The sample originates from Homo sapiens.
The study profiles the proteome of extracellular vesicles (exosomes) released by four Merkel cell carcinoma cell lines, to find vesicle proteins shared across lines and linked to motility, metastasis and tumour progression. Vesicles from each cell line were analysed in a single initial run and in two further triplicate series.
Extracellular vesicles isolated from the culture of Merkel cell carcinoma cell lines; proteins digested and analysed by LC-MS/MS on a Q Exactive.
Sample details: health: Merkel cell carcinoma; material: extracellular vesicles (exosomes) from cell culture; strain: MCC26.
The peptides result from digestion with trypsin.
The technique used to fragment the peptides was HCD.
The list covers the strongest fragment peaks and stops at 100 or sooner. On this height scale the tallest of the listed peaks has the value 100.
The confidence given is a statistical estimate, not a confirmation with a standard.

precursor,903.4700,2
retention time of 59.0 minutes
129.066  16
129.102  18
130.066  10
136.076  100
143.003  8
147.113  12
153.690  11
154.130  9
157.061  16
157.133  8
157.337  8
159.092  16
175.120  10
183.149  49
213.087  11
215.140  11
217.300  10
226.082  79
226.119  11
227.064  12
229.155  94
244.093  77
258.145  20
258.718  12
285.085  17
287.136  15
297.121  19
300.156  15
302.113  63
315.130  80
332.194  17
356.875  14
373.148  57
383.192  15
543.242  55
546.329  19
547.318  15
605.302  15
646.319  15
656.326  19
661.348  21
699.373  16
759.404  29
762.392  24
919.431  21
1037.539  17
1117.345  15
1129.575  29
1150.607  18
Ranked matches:
- [Acetyl]-SNALDIIFQTDLTGQK, very strong, 99%
Monoisotopic mass: 1804.9207 Da
Matched intensity: 42%
Residues the ladder does not order: S1-N2, L4-D5, F8-Q9, L12-T13, G14-Q15
Peak identities: 129.102 = y1-H2O | 147.113 = y1 | 226.082 = b2-H2O | 227.064 = b2-NH3 | 244.093 = b2 | 258.145 = y2-NH3 | 287.136 = a3 | 297.121 = b3-H2O | 300.156 = internal-ALD | 315.130 = b3 | 332.194 = y3 | 543.242 = b5 | 546.329 = y5 | 656.326 = b6 | 661.348 = y6 | 762.392 = y7 | 1037.539 = y9 | 1150.607 = y10